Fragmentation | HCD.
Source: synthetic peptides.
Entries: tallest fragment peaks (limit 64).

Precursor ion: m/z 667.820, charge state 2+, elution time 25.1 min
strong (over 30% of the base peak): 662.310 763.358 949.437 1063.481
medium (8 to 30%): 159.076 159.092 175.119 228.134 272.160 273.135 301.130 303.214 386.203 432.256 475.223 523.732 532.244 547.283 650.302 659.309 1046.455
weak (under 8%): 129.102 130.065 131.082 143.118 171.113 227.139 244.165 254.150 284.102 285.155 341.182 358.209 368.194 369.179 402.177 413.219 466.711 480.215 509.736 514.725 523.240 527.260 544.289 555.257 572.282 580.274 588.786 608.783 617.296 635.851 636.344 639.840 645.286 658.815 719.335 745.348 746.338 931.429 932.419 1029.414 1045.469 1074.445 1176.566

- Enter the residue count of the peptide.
  11 residues in total.

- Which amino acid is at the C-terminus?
  Residue: arginine (R).

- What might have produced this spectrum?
  TGINWTDDEKR [confident]

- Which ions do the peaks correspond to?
  131.082 a2, 143.118 internal GI-CO, 159.076 b2, 159.092 imm. W, 171.113 internal GI, 175.119 y1, 228.134 internal IN, 244.165 a3, 254.150 b3-H2O, 272.160 b3, 273.135 internal NW-CO, 285.155 internal GIN, 301.130 internal NW, 303.214 y2, 358.209 a4, 368.194 b4-H2O, 369.179 b4-NH3, 386.203 b4, 402.177 internal NWT, 432.256 y3, 466.711 y7-NH3^2+, 475.223 y7^2+, 523.240 y8-H2O^2+, 523.732 y8-NH3^2+, 532.244 y8^2+, 544.289 a5, 547.283 y4, 555.257 b5-NH3, 572.282 b5, 580.274 y9-NH3^2+, 588.786 y9^2+, 608.783 y10-NH3^2+, 617.296 y10^2+, 645.286 y5-NH3, 658.815 parent-H2O^2+, 659.309 parent-NH3^2+, 662.310 y5, 745.348 y6-H2O, 746.338 y6-NH3, 763.358 y6, 931.429 y7-H2O, 932.419 y7-NH3, 949.437 y7, 1045.469 y8-H2O, 1046.455 y8-NH3, 1063.481 y8, 1176.566 y9

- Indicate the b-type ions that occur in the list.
  b2, b3, b4 and b5.

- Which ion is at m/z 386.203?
  Identity of m/z 386.203: b4 - the first 4 residues (TGIN), charge 1+.

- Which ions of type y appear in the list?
  y1, y2, y3, y4, y5, y6, y7, y8, y9 and y10.